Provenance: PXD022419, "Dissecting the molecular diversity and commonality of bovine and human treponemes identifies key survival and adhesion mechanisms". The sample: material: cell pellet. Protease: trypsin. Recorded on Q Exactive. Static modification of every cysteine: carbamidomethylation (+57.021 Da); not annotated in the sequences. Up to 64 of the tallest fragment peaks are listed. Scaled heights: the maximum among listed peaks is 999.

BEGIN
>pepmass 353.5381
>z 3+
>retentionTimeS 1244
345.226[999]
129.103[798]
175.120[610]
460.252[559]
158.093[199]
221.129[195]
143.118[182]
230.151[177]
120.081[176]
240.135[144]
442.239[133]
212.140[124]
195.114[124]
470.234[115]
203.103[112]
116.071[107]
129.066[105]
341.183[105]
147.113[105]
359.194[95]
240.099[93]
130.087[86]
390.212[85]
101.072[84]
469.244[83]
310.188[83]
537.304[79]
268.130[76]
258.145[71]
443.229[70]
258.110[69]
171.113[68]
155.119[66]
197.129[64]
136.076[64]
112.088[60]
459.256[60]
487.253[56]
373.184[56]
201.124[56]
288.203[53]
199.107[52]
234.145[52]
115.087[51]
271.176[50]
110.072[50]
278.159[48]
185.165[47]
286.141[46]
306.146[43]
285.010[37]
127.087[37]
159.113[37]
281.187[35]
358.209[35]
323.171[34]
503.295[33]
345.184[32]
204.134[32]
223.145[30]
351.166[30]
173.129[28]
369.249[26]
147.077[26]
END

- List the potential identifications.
  KIQADLNTR
Match probability: 0.95

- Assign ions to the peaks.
  175.120 is y1, 158.093 is y1-NH3, 212.140 is b4-H2O++, 390.212 is y3, 101.072 is imm Q, 112.088 is imm R-NH3, 373.184 is y3-NH3, 503.295 is y4, 345.184 is y6++